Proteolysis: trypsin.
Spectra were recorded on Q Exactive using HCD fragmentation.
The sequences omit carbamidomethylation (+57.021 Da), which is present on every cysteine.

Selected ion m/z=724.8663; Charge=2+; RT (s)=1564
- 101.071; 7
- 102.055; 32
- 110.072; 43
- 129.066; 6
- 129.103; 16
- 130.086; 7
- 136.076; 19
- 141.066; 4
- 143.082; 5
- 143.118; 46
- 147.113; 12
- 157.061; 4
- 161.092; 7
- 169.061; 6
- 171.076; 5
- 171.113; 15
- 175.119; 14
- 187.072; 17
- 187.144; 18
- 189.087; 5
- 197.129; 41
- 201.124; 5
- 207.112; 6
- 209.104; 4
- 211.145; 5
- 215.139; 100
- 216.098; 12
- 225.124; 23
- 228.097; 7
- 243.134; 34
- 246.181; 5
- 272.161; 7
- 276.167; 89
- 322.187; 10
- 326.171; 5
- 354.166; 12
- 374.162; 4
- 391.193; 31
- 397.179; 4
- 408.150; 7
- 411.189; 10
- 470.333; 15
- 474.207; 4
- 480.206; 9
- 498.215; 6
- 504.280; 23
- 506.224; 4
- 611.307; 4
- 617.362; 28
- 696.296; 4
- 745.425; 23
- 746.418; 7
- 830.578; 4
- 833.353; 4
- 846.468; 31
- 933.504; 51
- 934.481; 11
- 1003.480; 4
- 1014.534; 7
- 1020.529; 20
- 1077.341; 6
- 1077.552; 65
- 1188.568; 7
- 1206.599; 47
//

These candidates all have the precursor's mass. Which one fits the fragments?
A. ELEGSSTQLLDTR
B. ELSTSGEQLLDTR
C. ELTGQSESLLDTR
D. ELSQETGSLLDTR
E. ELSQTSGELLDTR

Select A (ELEGSSTQLLDTR). The b and y ions that match come to 12 for A, 8 for B, 7 for C, 7 for D and 8 for E.

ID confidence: 99%
Identified fragments: y1 at 175.119, y2 at 276.167, y3 at 391.193, y4 at 504.280, y5 at 617.362, y6 at 745.425, y7 at 846.468, y8 at 933.504, y9 at 1020.529, y10 at 1077.552, y11 at 1206.599, b2 at 243.134, y3-NH3 at 374.162, b2-H2O at 225.124, b3-H2O at 354.166, b4-H2O at 411.189, b5-H2O at 498.215, a1 at 102.055, a2 at 215.139, int(ST-CO) at 161.092, int(EG-H2O) at 169.061, int(ST-H2O) at 171.076, int(EG) at 187.072, int(ST) at 189.087, immonium Q at 101.071